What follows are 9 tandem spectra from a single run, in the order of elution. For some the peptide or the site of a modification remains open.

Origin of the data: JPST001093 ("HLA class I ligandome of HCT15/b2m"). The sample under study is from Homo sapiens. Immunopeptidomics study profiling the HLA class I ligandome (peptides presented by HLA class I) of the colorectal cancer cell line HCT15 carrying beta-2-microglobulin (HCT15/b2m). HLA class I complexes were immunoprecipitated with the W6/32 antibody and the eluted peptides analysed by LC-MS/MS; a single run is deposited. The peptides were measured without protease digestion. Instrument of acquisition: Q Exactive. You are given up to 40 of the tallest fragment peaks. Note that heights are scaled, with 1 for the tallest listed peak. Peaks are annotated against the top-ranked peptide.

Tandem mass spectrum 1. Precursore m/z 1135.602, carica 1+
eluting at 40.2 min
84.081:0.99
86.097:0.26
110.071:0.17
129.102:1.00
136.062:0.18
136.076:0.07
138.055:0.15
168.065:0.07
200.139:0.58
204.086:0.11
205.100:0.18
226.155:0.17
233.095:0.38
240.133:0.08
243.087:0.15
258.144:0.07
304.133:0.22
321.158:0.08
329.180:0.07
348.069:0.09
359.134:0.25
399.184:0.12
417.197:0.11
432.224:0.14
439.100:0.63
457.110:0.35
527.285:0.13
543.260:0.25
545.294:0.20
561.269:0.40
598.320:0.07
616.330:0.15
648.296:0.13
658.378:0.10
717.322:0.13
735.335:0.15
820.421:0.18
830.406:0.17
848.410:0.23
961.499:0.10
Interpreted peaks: 84.081 K-NH3 immonium, 86.097 L/I immonium, 205.100 a2, 233.095 b2, 304.133 b3, 329.180 int. AKE, 417.197 int. ESSI, 432.224 b4, 543.260 b5-H2O, 561.269 b5, 648.296 b6, 717.322 b7-H2O, 735.335 b7, 820.421 a8, 830.406 b8-H2O, 848.410 b8, 961.499 b9
Best hit: TMAKESSIIGV
Confidence in the match: confident, 99%
PTMs: none

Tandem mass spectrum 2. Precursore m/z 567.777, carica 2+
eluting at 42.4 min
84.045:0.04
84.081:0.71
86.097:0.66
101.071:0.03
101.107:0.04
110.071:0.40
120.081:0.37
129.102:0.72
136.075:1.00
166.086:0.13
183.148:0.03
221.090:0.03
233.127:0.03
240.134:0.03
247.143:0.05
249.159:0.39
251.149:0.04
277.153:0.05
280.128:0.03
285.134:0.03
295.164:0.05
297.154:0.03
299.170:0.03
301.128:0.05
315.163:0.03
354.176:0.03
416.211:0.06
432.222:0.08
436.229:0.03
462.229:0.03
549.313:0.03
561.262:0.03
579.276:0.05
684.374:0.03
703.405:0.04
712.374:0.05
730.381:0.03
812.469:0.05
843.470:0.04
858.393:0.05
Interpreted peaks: 84.045 E-H2O immonium, 84.081 K-NH3 immonium, 86.097 L/I immonium, 101.107 K immonium, 120.081 F immonium, 136.075 Y immonium, 166.086 y1, 221.090 int. YG, 249.159 a2, 277.153 b2, 280.128 y2, 416.211 int. GEKT, 858.393 y7
Best hit: LYGEKTYNF
Confidence in the match: unlikely, 35%

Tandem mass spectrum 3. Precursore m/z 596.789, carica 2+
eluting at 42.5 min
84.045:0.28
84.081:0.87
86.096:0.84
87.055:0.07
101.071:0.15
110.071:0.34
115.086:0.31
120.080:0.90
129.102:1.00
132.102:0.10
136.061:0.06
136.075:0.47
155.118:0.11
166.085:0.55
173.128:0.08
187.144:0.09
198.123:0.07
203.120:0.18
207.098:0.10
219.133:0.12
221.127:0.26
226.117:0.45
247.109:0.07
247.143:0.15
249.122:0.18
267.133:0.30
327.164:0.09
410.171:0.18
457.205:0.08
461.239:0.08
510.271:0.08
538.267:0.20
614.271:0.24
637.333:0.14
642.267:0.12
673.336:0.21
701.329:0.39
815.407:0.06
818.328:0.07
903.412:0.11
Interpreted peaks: 84.045 Q-NH3 immonium, 84.081 K-NH3 immonium, 101.071 Q immonium, 120.080 F immonium, 136.075 Y immonium, 166.085 y1, 249.122 y2-H2O, 267.133 y2, 327.164 int. PQT, 410.171 int. YM(+15.99)V, 510.271 a4, 538.267 b4, 637.333 b5-CH4SO, 673.336 a5, 701.329 b5
Best hit: KYM(+15.99)VYPQTF
Confidence in the match: confident, 99%
PTMs: oxidation on M3

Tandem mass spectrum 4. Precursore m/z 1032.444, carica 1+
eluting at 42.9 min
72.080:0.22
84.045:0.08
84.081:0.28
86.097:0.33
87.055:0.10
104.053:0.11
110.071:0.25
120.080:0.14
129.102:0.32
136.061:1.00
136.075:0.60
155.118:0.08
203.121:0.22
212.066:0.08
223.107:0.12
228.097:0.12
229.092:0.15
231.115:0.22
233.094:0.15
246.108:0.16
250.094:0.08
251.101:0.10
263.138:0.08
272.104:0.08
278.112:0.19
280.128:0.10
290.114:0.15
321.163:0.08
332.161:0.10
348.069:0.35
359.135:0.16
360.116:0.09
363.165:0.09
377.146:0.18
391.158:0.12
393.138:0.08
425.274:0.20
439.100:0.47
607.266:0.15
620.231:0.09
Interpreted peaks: 72.080 V immonium, 87.055 N immonium, 104.053 M immonium, 120.080 F immonium, 136.075 Y immonium, 203.121 a2, 228.097 int. TGS-H2O, 231.115 b2, 246.108 int. TGS, 280.128 y2, 332.161 b3, 377.146 int. MTGS
Best hit: VMTGSYNNF
Confidence in the match: likely, 75%

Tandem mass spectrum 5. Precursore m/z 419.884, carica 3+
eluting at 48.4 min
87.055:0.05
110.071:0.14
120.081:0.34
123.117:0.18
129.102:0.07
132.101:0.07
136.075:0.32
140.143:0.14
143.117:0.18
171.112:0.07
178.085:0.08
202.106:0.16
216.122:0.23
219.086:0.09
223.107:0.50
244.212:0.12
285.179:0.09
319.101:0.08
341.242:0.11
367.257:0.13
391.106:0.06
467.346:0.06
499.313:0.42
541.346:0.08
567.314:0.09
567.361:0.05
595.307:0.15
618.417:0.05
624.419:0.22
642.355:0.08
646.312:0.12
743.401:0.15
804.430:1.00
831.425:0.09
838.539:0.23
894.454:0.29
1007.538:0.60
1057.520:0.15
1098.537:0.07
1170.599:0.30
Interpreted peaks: 120.081 F immonium, 132.101 y1, 136.075 Y immonium, 223.107 a2, 1007.538 y7, 1170.599 y8
Best hit: SYFRWRETL
Confidence in the match: probable, 90%
PTMs: none

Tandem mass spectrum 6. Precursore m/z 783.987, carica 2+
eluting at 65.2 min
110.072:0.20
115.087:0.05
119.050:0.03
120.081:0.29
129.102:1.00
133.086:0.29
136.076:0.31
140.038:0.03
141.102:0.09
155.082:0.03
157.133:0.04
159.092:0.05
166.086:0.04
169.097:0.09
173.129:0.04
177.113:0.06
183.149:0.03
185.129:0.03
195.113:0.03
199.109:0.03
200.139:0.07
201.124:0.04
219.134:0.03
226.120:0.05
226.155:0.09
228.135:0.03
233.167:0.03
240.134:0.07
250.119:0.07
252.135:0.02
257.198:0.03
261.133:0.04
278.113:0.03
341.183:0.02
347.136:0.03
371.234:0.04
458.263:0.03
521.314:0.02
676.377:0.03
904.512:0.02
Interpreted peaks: none made
Best hit: unknown

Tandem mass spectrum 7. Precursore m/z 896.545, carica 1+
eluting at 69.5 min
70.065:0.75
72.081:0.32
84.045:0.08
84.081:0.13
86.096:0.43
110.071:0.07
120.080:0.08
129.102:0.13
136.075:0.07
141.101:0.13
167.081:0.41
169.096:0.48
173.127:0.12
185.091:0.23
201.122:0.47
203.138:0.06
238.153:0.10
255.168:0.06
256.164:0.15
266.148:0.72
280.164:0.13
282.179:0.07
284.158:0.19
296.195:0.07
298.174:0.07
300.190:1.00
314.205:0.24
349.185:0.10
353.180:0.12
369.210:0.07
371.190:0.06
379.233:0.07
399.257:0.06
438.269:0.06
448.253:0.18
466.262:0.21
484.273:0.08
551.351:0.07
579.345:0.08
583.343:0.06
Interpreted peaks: 70.065 P immonium, 72.081 V immonium, 86.096 L/I immonium, 203.138 y2, 280.164 int. LPS-H2O, 282.179 y3-H2O, 298.174 int. LPS, 300.190 b3, 369.210 int. SLPA, 379.233 b4-H2O, 466.262 b5-H2O, 484.273 b5, 579.345 b6-H2O
Best hit: SVLPSLPAI
Confidence in the match: probable, 85%
PTMs: none

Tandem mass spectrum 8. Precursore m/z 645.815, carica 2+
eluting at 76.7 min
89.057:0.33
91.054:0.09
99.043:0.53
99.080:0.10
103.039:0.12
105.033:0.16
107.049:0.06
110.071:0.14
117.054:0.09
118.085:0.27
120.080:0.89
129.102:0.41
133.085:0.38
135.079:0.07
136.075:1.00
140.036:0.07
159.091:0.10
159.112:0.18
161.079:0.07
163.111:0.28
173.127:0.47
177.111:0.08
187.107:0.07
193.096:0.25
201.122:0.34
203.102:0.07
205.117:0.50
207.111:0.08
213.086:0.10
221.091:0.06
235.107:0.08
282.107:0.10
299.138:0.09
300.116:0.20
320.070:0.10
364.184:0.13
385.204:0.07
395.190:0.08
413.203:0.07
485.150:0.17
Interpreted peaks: 118.085 y1, 120.080 F immonium, 136.075 Y immonium, 173.127 a2, 187.107 y2-H2O, 201.122 b2, 205.117 y2, 207.111 int. FS-CO, 213.086 int. PD, 235.107 int. FS, 364.184 b3, 413.203 int. PDSL
Best hit: SLYYPDSLFSV
Confidence in the match: possible, 40%

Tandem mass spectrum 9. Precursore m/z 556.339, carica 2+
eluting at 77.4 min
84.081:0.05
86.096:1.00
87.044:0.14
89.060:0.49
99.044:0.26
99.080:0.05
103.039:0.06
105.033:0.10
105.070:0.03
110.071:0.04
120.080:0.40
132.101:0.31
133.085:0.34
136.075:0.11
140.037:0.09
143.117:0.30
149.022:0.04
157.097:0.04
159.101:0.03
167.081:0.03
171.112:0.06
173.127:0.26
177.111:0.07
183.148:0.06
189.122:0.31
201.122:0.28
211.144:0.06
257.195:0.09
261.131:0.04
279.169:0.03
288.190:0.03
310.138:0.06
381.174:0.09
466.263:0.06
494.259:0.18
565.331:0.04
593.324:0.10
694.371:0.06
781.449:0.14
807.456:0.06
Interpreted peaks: none made
Best hit: no reliable match